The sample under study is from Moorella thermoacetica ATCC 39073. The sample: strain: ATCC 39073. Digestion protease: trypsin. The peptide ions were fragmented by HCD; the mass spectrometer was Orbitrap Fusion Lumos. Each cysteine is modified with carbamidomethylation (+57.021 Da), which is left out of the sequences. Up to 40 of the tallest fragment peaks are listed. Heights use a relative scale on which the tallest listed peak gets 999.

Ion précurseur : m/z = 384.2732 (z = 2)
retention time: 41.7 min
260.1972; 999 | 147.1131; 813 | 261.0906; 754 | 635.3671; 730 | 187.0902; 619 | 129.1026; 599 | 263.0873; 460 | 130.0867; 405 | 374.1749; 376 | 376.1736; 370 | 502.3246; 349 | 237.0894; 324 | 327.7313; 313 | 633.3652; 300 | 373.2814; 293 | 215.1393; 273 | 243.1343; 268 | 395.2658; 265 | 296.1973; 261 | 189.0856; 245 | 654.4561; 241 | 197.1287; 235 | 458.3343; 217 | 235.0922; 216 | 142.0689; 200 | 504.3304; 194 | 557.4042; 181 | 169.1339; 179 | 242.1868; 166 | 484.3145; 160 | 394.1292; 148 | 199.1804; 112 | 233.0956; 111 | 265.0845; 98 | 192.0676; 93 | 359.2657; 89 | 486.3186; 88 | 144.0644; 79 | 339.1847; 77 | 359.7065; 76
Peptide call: IPVVVIK
Reliability: 99%
Modified residues: none | Formula: C38H70N8O8 | Calculated mass: 766.5317 Da | Mass error: +0.2 ppm | Share of listed intensity explained: 38% | Bond coverage: 6 of 6 | Neutral mass: 766.532 Da | Residues the ladder does not order: none
Fragment ions: 129.1026 y1-18, 130.0867 y1-17, 147.1131 y1, 242.1868 y2-18, 260.1972 y2, 296.1973 internal PVV, 327.7313 y6^2, 359.2657 y3, 395.2658 internal PVVV, 458.3343 y4, 557.4042 y5, 654.4561 y6